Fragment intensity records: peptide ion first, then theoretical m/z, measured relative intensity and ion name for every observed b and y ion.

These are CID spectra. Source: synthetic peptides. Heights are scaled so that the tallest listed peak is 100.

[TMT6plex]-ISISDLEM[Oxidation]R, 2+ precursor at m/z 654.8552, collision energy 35
745.429 100 b5 / 564.281 60 y4
987.556 60 b7 / 322.154 20 y2
966.456 20 y8 / 343.254 10 b1

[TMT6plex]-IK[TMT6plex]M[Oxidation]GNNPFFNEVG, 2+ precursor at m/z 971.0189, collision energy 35
883.969 100 b11^2+ / 933.503 89 b12^2+
819.447 32 b10^2+ / 762.426 25 b9^2+
688.892 21 b8^2+ / 1132.655 17 b6
809.383 9 y7 / 566.831 7 b6^2+
700.512 5 b2 / 1018.612 4 b5
615.357 3 b7^2+ / 1376.776 3 b8
343.254 2 b1 / 847.548 2 b3
923.426 2 y8 / 1523.844 2 b9
1598.783 2 y12 / 904.569 1 b4

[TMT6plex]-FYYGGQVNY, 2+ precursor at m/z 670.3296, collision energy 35
523.251 100 y4 / 1044.535 61 b7
580.273 53 y5 / 945.467 44 b6
296.124 21 y2 / 703.365 14 b3
540.302 9 b2 / 395.193 7 y3
1158.578 6 b8 / 637.294 5 y6
760.387 5 b4 / 800.357 5 y7
817.408 4 b5 / 377.239 2 b1
963.421 2 y8

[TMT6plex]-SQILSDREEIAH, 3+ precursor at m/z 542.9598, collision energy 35
736.401 100 b11^2+ / 700.883 28 b10^2+
644.341 18 b9^2+ / 515.298 10 b7^2+
671.429 6 b4 / 156.077 4 y1
377.696 3 y6^2+ / 558.345 3 b3
579.819 3 b8^2+ / 873.488 3 b6
227.114 2 y2 / 445.261 2 b2
469.241 1 y4 / 598.283 1 y5

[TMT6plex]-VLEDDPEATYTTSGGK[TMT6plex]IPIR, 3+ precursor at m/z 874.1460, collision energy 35
910.509 100 y15^2+ / 801.419 56 b5
968.023 16 y16^2+ / 686.392 14 b4
797.462 13 y13^2+ / 1146.600 11 y19^2+
969.641 7 y7 / 1118.591 7 b17^2+
1056.673 6 y8 / 1062.049 6 b16^2+
1157.720 6 y9 / 1223.660 6 b19^2+
1258.768 6 y10 / 329.239 5 b1
571.365 5 b3 / 1025.536 5 y17^2+
1027.515 5 b7 / 385.256 4 y3
711.419 4 y11^2+ / 1090.058 4 y18^2+
442.323 3 b2 / 629.888 3 y10^2+
761.943 3 y12^2+ / 912.619 3 y6
1098.552 3 b8 / 498.340 2 y4
579.364 2 y9^2+ / 1199.599 2 b9
1421.831 2 y11 / 528.840 1 y8^2+
855.598 1 y5 / 861.983 1 y14^2+
1522.879 1 y12 / 1593.916 1 y13

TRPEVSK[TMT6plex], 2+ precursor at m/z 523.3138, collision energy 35
788.472 100 y5 / 562.376 31 y3
394.739 24 y5^2+ / 258.156 21 b2
463.308 19 y2 / 484.251 16 b4
376.276 10 y1 / 472.790 4 y6^2+
670.352 4 b6 / 691.419 4 y4
335.680 2 b6^2+ / 583.320 2 b5

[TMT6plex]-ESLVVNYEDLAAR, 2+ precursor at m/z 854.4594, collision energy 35
1278.641 100 b9 / 430.277 99 y4
658.397 91 b4 / 1050.521 72 y9
757.466 60 b5 / 559.329 59 b3
1149.590 49 y10 / 951.453 46 y8
1349.706 46 y12 / 446.245 32 b2
871.509 32 b6 / 359.213 29 b1
545.304 27 y5 / 1163.615 25 b8
1262.674 20 y11 / 837.410 18 y7
1034.572 16 b7 / 1533.800 15 b12
1391.726 12 b10 / 1462.763 12 b11
674.347 9 y6 / 631.841 4 y11^2+
317.193 3 y3 / 675.357 2 y12^2+

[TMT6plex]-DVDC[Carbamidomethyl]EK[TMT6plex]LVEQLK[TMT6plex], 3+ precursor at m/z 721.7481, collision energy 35
802.976 100 y9^2+ / 659.857 60 b7^2+
559.292 59 b3 / 773.913 47 b9^2+
658.439 45 y7^2+ / 910.024 40 y11^2+
376.276 34 y1 / 603.315 34 b6^2+
837.942 32 b10^2+ / 746.461 31 y4
709.392 28 b8^2+ / 617.418 27 y3
345.197 25 b1 / 845.529 24 y5
489.360 19 y2 / 860.489 18 y10^2+
958.613 18 y6 / 894.484 17 b11^2+
848.366 14 b5 / 444.266 11 b2
479.810 2 y6^2+ / 1318.708 2 b7
1205.624 1 b6 / 1417.776 1 b8

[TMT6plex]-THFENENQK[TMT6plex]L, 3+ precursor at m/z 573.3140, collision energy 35
494.240 100 b6^2+ / 615.345 83 b3
489.360 67 y2 / 617.418 43 y3
372.698 40 b4^2+ / 552.298 40 y7^2+
731.461 40 y4 / 468.277 37 b2
551.262 37 b7^2+ / 430.756 33 y5^2+
744.388 30 b4 / 429.719 27 b5^2+
308.176 10 b3^2+ / 860.504 10 y5
487.777 7 y6^2+ / 625.833 7 y8^2+
858.431 7 b5 / 974.547 7 y6
987.473 7 b6 / 366.234 3 y4^2+

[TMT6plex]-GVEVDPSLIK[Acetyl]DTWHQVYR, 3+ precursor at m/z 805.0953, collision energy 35
729.398 100 b5 / 842.944 79 y13^2+
702.368 39 y5 / 989.495 37 y7
1104.522 32 y8 / 1038.552 23 b16^2+
565.309 22 y4 / 1026.567 22 b8
1139.651 21 b9 / 1274.628 20 y9
888.448 17 y6 / 694.359 16 y10^2+
924.988 16 b14^2+ / 913.483 14 b7
750.902 11 y11^2+ / 763.419 11 b12^2+
437.251 10 y3 / 637.817 10 y9^2+
1120.083 9 b17^2+ / 338.182 8 y2
495.251 8 y7^2+ / 515.303 8 b3
614.371 8 b4 / 1387.712 8 y10
794.418 7 y12^2+ / 1424.783 7 b11
949.992 6 y15^2+ / 552.765 4 y8^2+
900.457 4 y14^2+ / 1309.756 4 b10
351.688 3 y5^2+ / 386.260 3 b2
655.382 3 b10^2+ / 712.895 3 b11^2+
826.451 3 b6 / 856.459 3 b13^2+
1014.513 3 y16^2+ / 287.192 2 b1
1064.047 2 y17^2+ / 1711.910 2 b13
444.727 1 y6^2+ / 1525.831 1 b12
1684.881 1 y13

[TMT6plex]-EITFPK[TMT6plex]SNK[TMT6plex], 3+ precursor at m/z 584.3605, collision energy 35
696.934 100 y8^2+ / 516.334 71 y5^2+
640.392 61 y7^2+ / 359.213 31 b1
720.413 31 b4 / 573.345 29 b3
472.297 25 b2 / 688.403 18 b8^2+
376.276 14 y1 / 577.351 14 y3
490.319 12 y2 / 1031.661 12 y5
631.381 10 b7^2+ / 467.808 6 y4^2+
589.869 4 y6^2+ / 188.642 2 y1^2+
587.865 2 b6^2+ / 934.609 2 y4

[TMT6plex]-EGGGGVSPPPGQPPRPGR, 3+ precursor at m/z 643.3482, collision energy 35
578.323 100 y11^2+ / 773.399 80 b7
621.839 53 y12^2+ / 686.367 31 b6
785.416 28 y17^2+ / 530.277 24 b4
587.299 24 b5 / 679.400 23 y6
961.533 17 y9 / 340.204 15 y6^2+
800.426 15 b15^2+ / 329.193 12 y3
481.270 12 y9^2+ / 756.905 12 y16^2+
1058.585 11 y10 / 877.463 7 b17^2+
359.213 6 b1 / 473.256 5 b3
1249.637 5 b12 / 582.347 4 y5
728.394 4 y15^2+ / 864.480 4 y8
671.373 3 y13^2+ / 699.884 3 y14^2+
807.458 3 y7 / 870.452 3 b8
1155.638 3 y11 / 291.677 2 y5^2+
416.234 2 b2 / 432.744 2 y8^2+
848.952 2 b16^2+ / 1121.579 2 b11
404.233 1 y7^2+ / 485.294 1 y4

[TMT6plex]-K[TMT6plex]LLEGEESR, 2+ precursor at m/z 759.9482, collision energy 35
577.258 100 y5 / 1257.745 99 b7
942.639 93 b4 / 262.151 55 y2
1128.703 52 b6 / 587.428 40 b1
672.892 40 b8^2+ / 391.194 30 y3
932.468 30 y8 / 813.596 29 b3
629.376 28 b7^2+ / 564.855 26 b6^2+
706.300 26 y6 / 700.512 22 b2
1344.777 21 b8 / 471.823 15 b4^2+
819.384 13 y7 / 500.334 7 b5^2+
999.660 5 b5

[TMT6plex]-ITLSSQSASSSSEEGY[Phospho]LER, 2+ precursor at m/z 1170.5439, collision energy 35
999.420 100 y18^2+ / 1104.610 79 b9
1017.578 64 b8 / 1149.446 53 y9
717.297 52 y5 / 859.509 46 b6
1494.749 44 b13 / 1236.478 43 y10
946.541 41 b7 / 1481.579 40 y13
1623.791 40 b14 / 1323.510 39 y11
644.418 35 b4 / 1997.833 34 y18
557.386 32 b3 / 1394.547 32 y12
1680.812 31 b15 / 1783.702 31 y16
1062.414 29 y8 / 1696.670 21 y15
846.339 18 y6 / 444.302 17 b2
731.450 16 b5 / 1365.706 16 b12
343.254 13 b1 / 805.323 13 y14^2+
948.897 12 y17^2+ / 1191.642 12 b10
1278.674 12 b11 / 660.275 11 y4
975.382 11 y7 / 1896.786 11 y17
417.246 8 y3 / 892.355 8 y16^2+
1923.842 8 b16 / 697.777 7 y12^2+
662.259 6 y11^2+ / 1609.638 6 y14
575.227 5 y9^2+ / 741.293 5 y13^2+
848.839 5 y15^2+